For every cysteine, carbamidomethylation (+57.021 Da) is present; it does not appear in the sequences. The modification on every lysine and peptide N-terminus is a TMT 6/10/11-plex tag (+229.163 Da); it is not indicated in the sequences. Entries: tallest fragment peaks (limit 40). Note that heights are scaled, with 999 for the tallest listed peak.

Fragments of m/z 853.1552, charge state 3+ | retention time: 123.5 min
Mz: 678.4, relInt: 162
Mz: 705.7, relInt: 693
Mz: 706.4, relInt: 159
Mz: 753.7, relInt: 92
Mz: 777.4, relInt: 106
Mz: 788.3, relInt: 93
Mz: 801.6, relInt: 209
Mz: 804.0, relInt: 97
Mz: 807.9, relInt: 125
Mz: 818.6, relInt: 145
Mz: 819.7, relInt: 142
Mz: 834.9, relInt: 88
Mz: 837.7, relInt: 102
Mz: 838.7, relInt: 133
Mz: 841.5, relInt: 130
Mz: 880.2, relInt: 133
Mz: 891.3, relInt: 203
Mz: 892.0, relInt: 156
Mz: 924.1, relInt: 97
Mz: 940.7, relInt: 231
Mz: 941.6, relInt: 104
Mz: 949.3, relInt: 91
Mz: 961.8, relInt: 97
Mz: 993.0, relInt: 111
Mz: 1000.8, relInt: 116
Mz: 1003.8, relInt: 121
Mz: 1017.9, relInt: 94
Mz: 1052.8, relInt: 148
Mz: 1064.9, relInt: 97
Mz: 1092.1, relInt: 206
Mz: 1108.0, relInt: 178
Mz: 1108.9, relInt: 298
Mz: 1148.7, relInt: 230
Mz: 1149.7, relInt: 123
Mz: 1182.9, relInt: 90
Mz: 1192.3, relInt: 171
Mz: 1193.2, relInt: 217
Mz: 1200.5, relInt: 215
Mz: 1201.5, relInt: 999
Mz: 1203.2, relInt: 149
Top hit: ISGALFTNDKFQVSTNK (confidence 99%)
Mods: only the fixed ones | Formula: C107[13C]12H192N25[15N]3O33 | Backbone bonds with an ion: 7 of 16 | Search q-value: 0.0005 | Source protein: Structural maintenance of chromosomes flexible hinge domain-containing protein 1 (SMCHD1, A6NHR9) | Location: 509-525 | Observed mass: 2556.444 Da | Residues whose order the peaks leave open: I1-S2, G3-A4, L5-F6, T7-D9, F11-Q12, S14-K17
Ion assignments: 678.4 y4, 705.7 y8 2+, 753.7 b10 2+, 777.4 y5, 818.6 b6, 891.3 b12 2+, 940.7 b13 2+, 1000.8 y13 2+, 1052.8 y7, 1064.9 y15 2+, 1148.7 b9, 1149.7 b9 M+1

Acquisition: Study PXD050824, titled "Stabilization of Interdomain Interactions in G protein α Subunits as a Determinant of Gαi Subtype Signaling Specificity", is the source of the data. The sample under study is from Homo sapiens. On-bead tryptic digestion of proximity-labeled proteins, TMT 11-plex labeling, high-pH reversed-phase fractionation into eight fractions; nanoLC C18 50 cm, Orbitrap Fusion with multinotch SPS-MS3 quantitation. Enzymatic digestion was performed using trypsin. MS2 spectra: CID, acquired on Orbitrap Fusion. Fragment tolerance: 0.5 m/z.